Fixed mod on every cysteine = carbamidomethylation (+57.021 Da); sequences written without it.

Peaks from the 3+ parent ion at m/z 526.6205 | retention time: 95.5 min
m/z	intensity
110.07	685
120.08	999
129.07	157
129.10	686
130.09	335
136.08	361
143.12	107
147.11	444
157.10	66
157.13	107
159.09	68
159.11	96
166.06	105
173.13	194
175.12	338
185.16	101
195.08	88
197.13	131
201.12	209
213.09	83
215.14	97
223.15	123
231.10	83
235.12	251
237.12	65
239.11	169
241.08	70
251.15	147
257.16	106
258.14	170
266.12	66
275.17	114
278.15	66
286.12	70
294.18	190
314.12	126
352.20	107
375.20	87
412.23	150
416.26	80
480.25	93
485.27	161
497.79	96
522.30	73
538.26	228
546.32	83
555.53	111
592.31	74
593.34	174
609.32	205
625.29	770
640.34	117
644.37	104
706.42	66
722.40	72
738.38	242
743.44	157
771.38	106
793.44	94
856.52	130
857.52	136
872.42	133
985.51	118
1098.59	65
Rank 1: AGLTHIITMDLHQK, probability 65%; alternatively AGLTHLITMDLHQK, probability 30%
The sequence fits with Ile and with Leu.
Fragment annotation (best match): H immonium (110.07), b(2) (129.07), y(1)-H2O (129.10), y(1)-NH3 (130.09), y(1) (147.11), y(2)-NH3 (258.14), y(2) (275.17), internal LTH (352.20), y(3) (412.23), b(5) (480.25), b(6) (593.34), y(10)-H2O++ (609.32), y(5) (640.34), b(7) (706.42), y(6) (771.38), y(7) (872.42), y(8) (985.51), y(9) (1098.59)
Another precursor seems to contribute: AGKLDPHLVLDQLR (3+, m/z 525.64): y(1) (175.12), b(3) (257.16), y(3) (416.26), b(5) (485.27), y(5) (644.37), y(6) (743.44), y(7) (856.52)

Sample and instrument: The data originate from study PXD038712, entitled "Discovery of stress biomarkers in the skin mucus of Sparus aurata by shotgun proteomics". The biological source of the sample is Sparus aurata. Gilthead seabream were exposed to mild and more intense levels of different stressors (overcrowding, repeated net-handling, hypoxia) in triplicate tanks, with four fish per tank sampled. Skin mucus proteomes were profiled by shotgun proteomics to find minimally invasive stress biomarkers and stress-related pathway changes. Sample details: material: skin mucus; treatment: hypoxia. The peptides result from digestion with trypsin. Data acquired on Q Exactive.